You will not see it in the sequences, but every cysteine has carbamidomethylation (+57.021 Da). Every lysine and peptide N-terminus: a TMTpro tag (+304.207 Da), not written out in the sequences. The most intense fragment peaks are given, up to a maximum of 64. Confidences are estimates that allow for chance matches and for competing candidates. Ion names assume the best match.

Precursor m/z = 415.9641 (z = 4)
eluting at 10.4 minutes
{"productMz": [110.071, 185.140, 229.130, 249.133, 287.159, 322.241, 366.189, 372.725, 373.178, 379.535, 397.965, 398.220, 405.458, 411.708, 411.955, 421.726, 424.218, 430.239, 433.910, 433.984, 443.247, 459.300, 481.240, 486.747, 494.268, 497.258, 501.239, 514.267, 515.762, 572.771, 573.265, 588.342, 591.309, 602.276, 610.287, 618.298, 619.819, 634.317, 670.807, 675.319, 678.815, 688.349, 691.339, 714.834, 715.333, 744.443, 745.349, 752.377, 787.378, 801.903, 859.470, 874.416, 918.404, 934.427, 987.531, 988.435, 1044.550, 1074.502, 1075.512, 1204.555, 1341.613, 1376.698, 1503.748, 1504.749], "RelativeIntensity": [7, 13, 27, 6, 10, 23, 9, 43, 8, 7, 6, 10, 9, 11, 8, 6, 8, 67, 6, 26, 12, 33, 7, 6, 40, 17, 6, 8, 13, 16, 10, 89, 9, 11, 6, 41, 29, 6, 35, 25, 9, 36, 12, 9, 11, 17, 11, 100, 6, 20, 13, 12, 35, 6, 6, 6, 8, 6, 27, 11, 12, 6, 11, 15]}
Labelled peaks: 752.377 c10++; 588.342 c2; 430.239 c4++; 372.725 c3++; 618.298 z5; 494.268 c5++; 688.349 c9++; 918.404 z8; 459.300 c1; 619.819 c8++; 1075.512 z9+H; 675.319 z6; 744.443 c3; 497.258 y4; 1504.749 c10 isotope; 859.470 c4; 691.339 y6; 411.708 p-NH3++++; 602.276 z10++; 1503.748 c10; 1204.555 z10+H; 287.159 z2; 591.309 c7++; 411.955 p-NH3++++ isotope; 514.267 b6++; 424.218 z3; 1044.550 c6; 481.240 z4; 110.071 imm. H; 634.317 y5; 1074.502 z9; 987.531 c5; 934.427 y8; 421.726 b4++; 610.287 y10++; 249.133 y4++
Hits: {"HERDQGHGHQR": 0.99}
Precursor error: +0.6 ppm
Matched intensity: 70%
Cleavages seen: 10 of 10
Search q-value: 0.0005
Source protein: Kininogen-1 (KNG1, P01042)
Species: Homo sapiens
Measured neutral mass: 1659.827 Da
Stretches of unproven order: none

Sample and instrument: The biological source of the sample is Homo sapiens. The sample: material: aortic valve leaflet; extract: guanidine HCl extract, glycopeptide enriched (HILIC-Z); multiplexed groups: control valve, noncalcified and calcified regions of diseased valve, pooled reference. Proteolytic enzyme: trypsin. Mass spectrometer: Orbitrap Ascend. Fragmentation method: EThcD.